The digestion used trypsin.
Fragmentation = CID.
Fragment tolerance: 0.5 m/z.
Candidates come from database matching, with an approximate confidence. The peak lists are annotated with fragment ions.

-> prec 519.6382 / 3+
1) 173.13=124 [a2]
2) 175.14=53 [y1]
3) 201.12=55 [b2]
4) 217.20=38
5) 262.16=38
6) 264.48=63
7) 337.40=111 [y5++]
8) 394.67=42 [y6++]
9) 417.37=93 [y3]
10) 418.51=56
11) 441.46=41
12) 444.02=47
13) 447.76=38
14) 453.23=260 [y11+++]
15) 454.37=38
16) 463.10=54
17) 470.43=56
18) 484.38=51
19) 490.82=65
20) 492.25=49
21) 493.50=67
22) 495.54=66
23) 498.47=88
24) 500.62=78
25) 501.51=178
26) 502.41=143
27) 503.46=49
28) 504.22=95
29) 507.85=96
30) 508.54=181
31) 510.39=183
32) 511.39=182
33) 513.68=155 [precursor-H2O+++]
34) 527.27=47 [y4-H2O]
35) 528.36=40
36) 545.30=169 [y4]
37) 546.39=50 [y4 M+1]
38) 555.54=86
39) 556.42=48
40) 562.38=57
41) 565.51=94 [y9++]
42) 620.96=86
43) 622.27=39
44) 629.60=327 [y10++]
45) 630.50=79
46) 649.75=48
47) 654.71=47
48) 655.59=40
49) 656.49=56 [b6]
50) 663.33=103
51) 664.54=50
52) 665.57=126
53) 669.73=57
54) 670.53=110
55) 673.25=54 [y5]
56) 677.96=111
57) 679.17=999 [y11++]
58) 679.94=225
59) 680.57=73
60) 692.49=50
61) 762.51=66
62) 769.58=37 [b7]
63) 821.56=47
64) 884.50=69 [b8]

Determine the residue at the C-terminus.
Arginine, i.e. R.

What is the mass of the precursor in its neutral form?
Mass (neutral) 1555.893 Da, computed as (m/z − 1.00728) × 3.

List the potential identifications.
1) SIVKEVLDKQIER	0.99

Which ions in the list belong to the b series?
b2, b6, b7 and b8.